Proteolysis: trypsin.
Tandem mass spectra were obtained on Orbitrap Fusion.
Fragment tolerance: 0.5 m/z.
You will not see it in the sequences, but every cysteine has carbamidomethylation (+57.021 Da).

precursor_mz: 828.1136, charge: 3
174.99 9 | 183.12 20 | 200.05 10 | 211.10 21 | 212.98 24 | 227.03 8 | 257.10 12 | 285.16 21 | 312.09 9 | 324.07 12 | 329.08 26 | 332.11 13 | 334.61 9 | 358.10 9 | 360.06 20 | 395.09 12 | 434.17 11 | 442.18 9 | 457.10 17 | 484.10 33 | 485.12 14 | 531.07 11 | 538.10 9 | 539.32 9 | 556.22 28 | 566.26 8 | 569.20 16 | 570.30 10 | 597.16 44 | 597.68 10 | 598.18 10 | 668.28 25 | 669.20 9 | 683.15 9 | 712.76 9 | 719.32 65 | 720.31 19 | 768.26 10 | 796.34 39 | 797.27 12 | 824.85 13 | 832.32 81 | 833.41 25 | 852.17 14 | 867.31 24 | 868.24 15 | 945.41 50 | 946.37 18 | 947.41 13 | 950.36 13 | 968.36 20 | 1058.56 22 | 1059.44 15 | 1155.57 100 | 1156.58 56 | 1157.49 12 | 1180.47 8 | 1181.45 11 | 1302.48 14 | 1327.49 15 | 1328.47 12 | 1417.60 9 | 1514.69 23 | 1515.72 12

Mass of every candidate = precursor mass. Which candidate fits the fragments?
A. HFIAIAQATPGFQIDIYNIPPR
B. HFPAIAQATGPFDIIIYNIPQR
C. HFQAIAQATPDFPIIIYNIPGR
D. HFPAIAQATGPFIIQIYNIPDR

Final answer: C, HFQAIAQATPDFPIIIYNIPGR.

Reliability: very high
Peak labels: 174.99 [y1] | 257.10 [a2] | 285.16 [b2] | 312.09 [y3-NH3] | 329.08 [y3] | 334.61 [b6++] | 360.06 [y6++] | 395.09 [b3-H2O] | 434.17 [b8++] | 442.18 [y4] | 484.10 [b4] | 485.12 [b4 isotope] | 538.10 [y5-H2O] | 556.22 [y5] | 569.20 [a5] | 597.16 [b5] | 668.28 [b6] | 669.20 [b6 isotope] | 712.76 [b13++] | 719.32 [y6] | 720.31 [y6 isotope] | 768.26 [a7] | 796.34 [b7] | 797.27 [b7 isotope] | 832.32 [y7] | 833.41 [y7 isotope] | 867.31 [b8] | 868.24 [b8 isotope] | 945.41 [y8] | 946.37 [y8 isotope] | 950.36 [b9-H2O] | 968.36 [b9] | 1058.56 [y9] | 1059.44 [y9 isotope] | 1155.57 [y10] | 1156.58 [y10 isotope] | 1180.47 [b11] | 1327.49 [b12] | 1328.47 [b12 isotope] | 1417.60 [y12] | 1514.69 [y13] | 1515.72 [y13 isotope]